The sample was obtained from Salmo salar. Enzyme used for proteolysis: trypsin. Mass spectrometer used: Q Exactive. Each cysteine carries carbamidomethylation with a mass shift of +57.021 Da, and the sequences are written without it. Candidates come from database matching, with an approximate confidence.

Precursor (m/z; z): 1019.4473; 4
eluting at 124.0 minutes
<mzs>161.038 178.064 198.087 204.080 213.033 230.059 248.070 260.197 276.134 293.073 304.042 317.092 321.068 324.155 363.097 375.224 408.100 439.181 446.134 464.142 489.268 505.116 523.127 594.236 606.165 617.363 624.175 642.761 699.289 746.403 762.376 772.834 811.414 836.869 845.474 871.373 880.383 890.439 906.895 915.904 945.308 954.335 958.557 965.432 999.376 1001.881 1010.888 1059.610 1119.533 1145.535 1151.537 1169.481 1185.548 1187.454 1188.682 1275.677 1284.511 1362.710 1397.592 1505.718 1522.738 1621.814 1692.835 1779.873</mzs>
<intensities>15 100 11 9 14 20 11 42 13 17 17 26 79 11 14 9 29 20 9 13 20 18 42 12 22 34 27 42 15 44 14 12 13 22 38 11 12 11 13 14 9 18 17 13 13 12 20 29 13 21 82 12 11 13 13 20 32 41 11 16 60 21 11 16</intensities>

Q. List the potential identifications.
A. CCSDTPPEDCERDVADLFQSAVCSSETLVEKNDLK (secure)

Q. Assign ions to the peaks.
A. y2 +LK (260.197), y3 +D (375.224), y4 +N (489.268), y5 +K (617.363), y6 +E (746.403), y7 +V (845.474), y8 +L (958.557), y9 +T (1059.610), y11 +SE (1275.677), y12 +S (1362.710), y13 +C (1522.738), y14 +V (1621.814), y14++ (811.414), y15 +A (1692.835), y16 +S (1779.873), y16++ (890.439), b2 +CC (321.068), b3 +S (408.100), b4 +D (523.127), b5 +T (624.175), b16++ (954.335), b17++ +L (1010.888), y13-NH3 (1505.718), b4-H2O (505.116), b5-H2O (606.165), b17-H2O++ (1001.881), a2 (293.073), internal CS-H2O (230.059), internal CS (248.070), internal FQ (276.134), internal PPE (324.155), internal CSD (363.097), internal PPED (439.181), internal CSDT (464.142)

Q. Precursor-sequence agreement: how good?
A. The mass error is +0.1 ppm, as the calculated m/z is 1019.4472.